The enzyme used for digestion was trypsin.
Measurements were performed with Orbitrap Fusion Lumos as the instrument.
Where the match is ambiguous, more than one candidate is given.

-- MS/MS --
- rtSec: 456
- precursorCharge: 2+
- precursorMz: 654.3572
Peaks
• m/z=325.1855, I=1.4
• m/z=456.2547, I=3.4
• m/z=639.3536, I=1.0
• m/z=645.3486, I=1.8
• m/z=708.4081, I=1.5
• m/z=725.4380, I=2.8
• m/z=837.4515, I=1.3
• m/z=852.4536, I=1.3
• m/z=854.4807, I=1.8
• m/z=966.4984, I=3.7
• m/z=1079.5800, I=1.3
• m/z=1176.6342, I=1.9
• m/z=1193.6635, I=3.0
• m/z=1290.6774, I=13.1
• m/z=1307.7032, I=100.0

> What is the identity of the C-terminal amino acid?
Arginine, i.e. R.

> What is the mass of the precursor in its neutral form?
1306.700 Da = 2 × (m/z − 1.00728).

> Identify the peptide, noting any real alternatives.
NPLEELRPSPR (near certain)

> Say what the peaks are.
1307.7032 precursor
966.4984 y(8)-NH3
456.2547 y(4)
1193.6635 y(10)
725.4380 y(6)
1176.6342 y(10)-NH3
645.3486 precursor-H2O++
854.4807 y(7)
708.4081 y(6)-NH3
325.1855 b(3)
837.4515 y(7)-NH3
852.4536 b(7)
1079.5800 y(9)-NH3

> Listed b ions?
b3 and b7.